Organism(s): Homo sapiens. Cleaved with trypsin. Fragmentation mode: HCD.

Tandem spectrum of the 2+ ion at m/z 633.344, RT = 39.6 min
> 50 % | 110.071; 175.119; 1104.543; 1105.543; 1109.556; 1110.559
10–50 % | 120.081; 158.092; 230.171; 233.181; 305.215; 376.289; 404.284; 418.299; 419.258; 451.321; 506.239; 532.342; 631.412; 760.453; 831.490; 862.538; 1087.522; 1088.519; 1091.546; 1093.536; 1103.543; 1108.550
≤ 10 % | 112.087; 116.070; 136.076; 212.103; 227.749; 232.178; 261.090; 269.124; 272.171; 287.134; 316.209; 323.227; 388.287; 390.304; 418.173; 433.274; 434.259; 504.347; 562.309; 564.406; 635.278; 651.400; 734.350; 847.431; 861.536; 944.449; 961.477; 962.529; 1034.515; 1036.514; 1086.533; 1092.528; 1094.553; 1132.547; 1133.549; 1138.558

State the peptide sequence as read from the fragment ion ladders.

Precursor m/z = 633.344, charge = 2+, neutral mass = 1264.673 Da.

Reading from the C-terminal end, the y series starts at water plus a proton (19.018):
y1 175.119: +156.101 = R
y? 506.239: +331.120 = residues not identified by this step
y? 635.278: +129.039 = E
y? 734.350: +99.072 = V
y? 847.431: +113.081 = L/I
How far from the last y ion to MH+? 418.25 = N with the terminal +304.21

b series from the N-terminal end, starting value H+ (1.007):
b1 419.258: +418.251 = N with the terminal +304.21
b2 532.342: +113.084 = L/I
b3 631.412: +99.070 = V
b4 760.453: +129.041 = E
b5 831.490: +71.037 = A
b6 962.529: +131.039 = M
Interval from the last b ion to the full peptide (MH+ less H2O): 285.14 = a gap that fits E + R, or V + W (order open)

Joining the ladders at b 962.529 and y 175.119: 129.04 = E

The peptide that matches is (tmtpro)-NIVEAMER, with a calculated mass of 1264.677 Da. The mass differences alone cannot distinguish L from I.

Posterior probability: 99%
Ions assigned:
ion	m/z
imm R-17	112.087
y1-17	158.092
y1	175.119
y2-17	287.134
cleaved tag	305.215
y3-17	418.173
b1	419.258
a2	504.347
y4	506.239
b2	532.342
b3	631.412
y5	635.278
y6	734.350
b4	760.453
b5	831.490
y7	847.431
b6	962.529